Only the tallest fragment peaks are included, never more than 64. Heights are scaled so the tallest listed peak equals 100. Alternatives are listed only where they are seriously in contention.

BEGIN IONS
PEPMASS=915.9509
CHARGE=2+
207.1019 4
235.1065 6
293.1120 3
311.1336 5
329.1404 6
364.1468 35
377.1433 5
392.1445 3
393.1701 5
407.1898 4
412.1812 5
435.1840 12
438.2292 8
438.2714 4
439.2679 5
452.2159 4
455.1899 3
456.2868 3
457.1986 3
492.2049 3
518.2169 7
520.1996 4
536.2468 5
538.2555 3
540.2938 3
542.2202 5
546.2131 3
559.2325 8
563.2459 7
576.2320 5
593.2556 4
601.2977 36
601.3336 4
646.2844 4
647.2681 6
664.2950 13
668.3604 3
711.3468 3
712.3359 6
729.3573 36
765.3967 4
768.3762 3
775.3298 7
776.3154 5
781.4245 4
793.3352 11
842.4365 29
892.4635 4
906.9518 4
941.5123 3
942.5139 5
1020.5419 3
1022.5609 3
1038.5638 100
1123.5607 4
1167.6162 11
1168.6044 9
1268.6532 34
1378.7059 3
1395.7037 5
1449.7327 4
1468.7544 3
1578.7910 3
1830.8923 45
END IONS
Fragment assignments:
235.1065,b(2)
293.1120,int(YE)
364.1468,b(3)
407.1898,a(4)
435.1840,b(4)
438.2292,y(3)
438.2714,int(PVLQ)
455.1899,int(QYY)
492.2049,int(YEAQ)
546.2131,b(5)-NH3
563.2459,b(5)
601.2977,y(4)
601.3336,int(PVLQY)
646.2844,b(6)-H2O
647.2681,b(6)-NH3
664.2950,b(6)
712.3359,y(5)-NH3
729.3573,y(5)
775.3298,b(7)-H2O
776.3154,b(7)-NH3
793.3352,b(7)
842.4365,y(6)
906.9518,precursor-H2O^2
941.5123,y(7)
1038.5638,y(8)
1167.6162,y(9)
1268.6532,y(10)
1378.7059,y(11)-H2O
1449.7327,y(12)-H2O
1578.7910,y(13)-H2O
1830.8923,precursor
Possible identities:
  AYEAQTEPVLQYYQK (prob. 0.99)
Modifications: none; Formula: C84H123N19O27; Monoisotopic mass: 1829.8836 Da; Precursor mass error: +2.0 ppm; Protein match: GTP:AMP phosphotransferase AK3, mitochondrial (Ak3, Q9WTP7); Residues: 175-189; Neutral mass: 1829.887 Da; Residues whose order the peaks leave open: A1-Y2, Y13-K15

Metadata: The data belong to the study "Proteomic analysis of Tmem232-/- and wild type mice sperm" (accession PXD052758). The sample was sourced from Mus musculus. Recorded for this sample: material: sperm from caudal epididymis; time: 8 weeks old; multiplexed genotypes: Tmem232 knockout and wild type. Protease: trypsin. Tandem mass spectra were obtained on timsTOF Pro. These are deconvoluted peaks, so an ion of higher charge, the precursor included, can appear at its 1+ m/z.